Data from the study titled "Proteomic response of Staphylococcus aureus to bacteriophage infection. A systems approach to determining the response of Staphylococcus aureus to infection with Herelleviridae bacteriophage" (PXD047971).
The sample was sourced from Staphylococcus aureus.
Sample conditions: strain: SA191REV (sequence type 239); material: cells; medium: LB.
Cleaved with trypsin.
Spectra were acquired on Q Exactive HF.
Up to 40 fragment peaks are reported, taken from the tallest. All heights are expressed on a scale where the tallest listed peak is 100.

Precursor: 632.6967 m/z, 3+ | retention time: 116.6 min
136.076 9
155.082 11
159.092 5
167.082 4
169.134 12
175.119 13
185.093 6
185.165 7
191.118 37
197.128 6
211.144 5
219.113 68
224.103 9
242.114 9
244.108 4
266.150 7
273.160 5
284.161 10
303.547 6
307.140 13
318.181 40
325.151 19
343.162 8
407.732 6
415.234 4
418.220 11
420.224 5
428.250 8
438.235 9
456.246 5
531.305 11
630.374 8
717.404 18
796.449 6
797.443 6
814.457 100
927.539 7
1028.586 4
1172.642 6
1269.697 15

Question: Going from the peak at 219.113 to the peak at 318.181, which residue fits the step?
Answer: Taking the difference yields 99.068, in agreement with valine (V), residue mass 99.068.

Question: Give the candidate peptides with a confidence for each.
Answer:
1) AFVIPVPGSTLPSVIGWR | 0.99

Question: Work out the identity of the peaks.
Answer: [(155.082, "int. PG"), (159.092, "imm. W"), (167.082, "int. PS-H2O"), (169.134, "int. PV-CO"), (175.119, "y1"), (185.093, "int. PS"), (191.118, "a2"), (197.128, "int. PV"), (211.144, "int. IP"), (219.113, "b2"), (224.103, "int. PGS-H2O"), (242.114, "int. PGS"), (244.108, "int. GW"), (266.150, "int. PSV-H2O"), (284.161, "int. PSV"), (318.181, "b3"), (343.162, "int. PGST"), (407.732, "y7++"), (418.220, "y3"), (438.235, "int. PVPGS"), (456.246, "int. PGSTL"), (531.305, "y4"), (630.374, "y5"), (717.404, "y6"), (796.449, "y7-H2O"), (814.457, "y7"), (927.539, "y8"), (1028.586, "y9"), (1172.642, "y11"), (1269.697, "y12")]

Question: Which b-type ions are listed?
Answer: b2 and b3.